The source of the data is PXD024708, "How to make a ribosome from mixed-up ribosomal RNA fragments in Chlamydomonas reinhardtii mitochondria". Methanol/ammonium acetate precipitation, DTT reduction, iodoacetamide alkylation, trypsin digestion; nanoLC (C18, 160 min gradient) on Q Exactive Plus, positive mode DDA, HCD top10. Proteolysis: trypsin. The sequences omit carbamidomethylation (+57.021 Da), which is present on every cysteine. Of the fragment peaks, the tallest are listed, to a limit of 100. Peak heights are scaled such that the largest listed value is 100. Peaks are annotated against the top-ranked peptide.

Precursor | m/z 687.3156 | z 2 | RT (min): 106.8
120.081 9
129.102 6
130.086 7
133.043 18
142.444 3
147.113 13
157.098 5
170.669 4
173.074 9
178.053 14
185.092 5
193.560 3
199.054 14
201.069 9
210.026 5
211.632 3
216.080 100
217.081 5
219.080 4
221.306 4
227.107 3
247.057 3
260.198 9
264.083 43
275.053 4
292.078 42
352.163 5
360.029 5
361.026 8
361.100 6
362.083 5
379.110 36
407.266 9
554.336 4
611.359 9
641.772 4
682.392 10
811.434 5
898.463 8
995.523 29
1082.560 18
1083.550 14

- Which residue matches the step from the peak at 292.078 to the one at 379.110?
  Gap: 87.032 | Match: serine (S) | Residue mass: 87.032

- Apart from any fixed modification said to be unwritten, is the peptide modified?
  Nope.

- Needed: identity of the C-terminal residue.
  Lysine (K)

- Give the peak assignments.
  147.113,y1 +K
260.198,y2 +L
407.266,y3 +F
554.336,y4 +F
611.359,y5 +G
682.392,y6 +A
811.434,y7 +E
898.463,y8 +S
995.523,y9 +P
1082.560,y10 +S
292.078,b2 +CM
379.110,b3 +S
129.102,y1-H2O
130.086,y1-NH3
361.100,b3-H2O
133.043,a1
264.083,a2
157.098,SP-CO internal
185.092,SP internal
201.069,MS-H2O internal
217.081,SE internal
219.080,MS internal
120.081,immonium F

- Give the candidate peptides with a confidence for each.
  - CMSPSEAGFFLK (99%)

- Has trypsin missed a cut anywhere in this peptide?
  Missed cleavages: none.

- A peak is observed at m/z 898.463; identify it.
  At m/z 898.463: y8, corresponding to the last 8 residues (SEAGFFLK), charge 1+.

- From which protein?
  Large ribosomal subunit protein uL3m (CHLRE_01g022250v5, A0A2K3E681), residues 197 to 208.

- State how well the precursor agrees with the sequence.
  The error is +0.8 ppm relative to the theoretical m/z of 687.3150.